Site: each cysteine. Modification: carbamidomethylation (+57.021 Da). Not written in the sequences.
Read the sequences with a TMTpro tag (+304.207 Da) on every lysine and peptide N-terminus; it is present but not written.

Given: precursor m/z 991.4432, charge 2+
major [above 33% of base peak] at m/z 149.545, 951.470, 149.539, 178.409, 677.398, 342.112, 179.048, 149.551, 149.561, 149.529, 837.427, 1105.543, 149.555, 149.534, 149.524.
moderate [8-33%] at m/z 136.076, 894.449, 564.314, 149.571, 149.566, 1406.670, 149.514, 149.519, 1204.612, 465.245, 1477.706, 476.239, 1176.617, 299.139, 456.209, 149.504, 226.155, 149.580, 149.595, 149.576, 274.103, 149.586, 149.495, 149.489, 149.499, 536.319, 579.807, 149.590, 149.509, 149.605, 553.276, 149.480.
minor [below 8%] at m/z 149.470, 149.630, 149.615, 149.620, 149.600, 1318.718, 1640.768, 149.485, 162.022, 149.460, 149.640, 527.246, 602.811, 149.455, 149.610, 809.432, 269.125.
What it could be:
#1 CVICGGPGVSDAYYC 0.99
Calculated monoisotopic mass: 1980.8704 Da; Precursor error: +0.7 ppm; Backbone bonds with an ion: 12 of 14; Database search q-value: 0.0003; Source protein: PHD finger-like domain-containing protein 5A (PHF5A, Q7RTV0); Species: Homo sapiens; Observed mass: 1980.872 Da
Peak assignments: 179.048 y1+; 342.112 y2+; 465.245 b1+; 564.314 b2+; 677.398 b3+; 837.427 b4+; 894.449 b5+; 951.470 b6+; 1105.543 b8+; 1204.612 b9+; 1406.670 b11+; 1477.706 b12+; 1640.768 b13+; 536.319 a2+; 809.432 a4+; 1176.617 a9+; 269.125 internal-GGPG; 274.103 internal-SDA; 456.209 internal-PGVSD; 527.246 internal-PGVSDA; 136.076 imm(Y)

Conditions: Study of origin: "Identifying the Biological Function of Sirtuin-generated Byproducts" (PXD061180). Sample: Homo sapiens. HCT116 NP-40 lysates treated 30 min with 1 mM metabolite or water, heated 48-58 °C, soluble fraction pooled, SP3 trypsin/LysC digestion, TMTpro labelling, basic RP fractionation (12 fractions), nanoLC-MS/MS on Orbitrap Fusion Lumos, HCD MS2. The sample: strain: HCT116; material: cell lysate; extract: soluble fraction after 48-58 °C heat gradient; multiplexed treatments: water control, O-acetyl-ADP-ribose, ADP-ribose, nicotinamide, NAD, AMP (1 mM each). Protease: trypsin. Fragment spectra were generated by HCD and measured on Orbitrap Fusion Lumos.